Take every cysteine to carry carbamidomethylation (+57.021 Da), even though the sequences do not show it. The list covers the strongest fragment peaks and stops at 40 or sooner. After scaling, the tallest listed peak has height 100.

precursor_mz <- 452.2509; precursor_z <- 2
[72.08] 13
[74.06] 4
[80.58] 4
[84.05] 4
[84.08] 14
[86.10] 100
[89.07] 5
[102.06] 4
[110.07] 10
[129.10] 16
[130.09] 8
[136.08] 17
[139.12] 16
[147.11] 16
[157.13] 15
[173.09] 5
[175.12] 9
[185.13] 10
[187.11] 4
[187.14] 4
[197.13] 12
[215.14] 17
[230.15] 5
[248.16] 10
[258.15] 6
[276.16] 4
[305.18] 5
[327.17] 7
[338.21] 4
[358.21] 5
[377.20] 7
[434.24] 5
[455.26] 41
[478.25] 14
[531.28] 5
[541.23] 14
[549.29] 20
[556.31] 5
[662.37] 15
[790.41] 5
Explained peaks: immonium L/I 86.10; y4 455.26; immonium Y 136.08; y1-H2O 129.10; y1 147.11; a2 157.13; immonium K-NH3 84.08; b2 185.13; y1-NH3 130.09; y3 358.21; y7 790.41; y5 556.31; immonium T 74.06
Call: IAYTPPNK 99%
Formula: C42H66N10O12
Cleavages seen: 6 of 7
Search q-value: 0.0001
Apparently also in the isolation window: EILATTEK (2+), giving y2 276.16; y3 377.20; y4 478.25; y5 549.29; y6 662.37

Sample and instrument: Conditions of this sample: organism: Treponema phagedenis; material: cell pellet. Proteolysis: trypsin. The mass spectrometer used for acquisition was Q Exactive.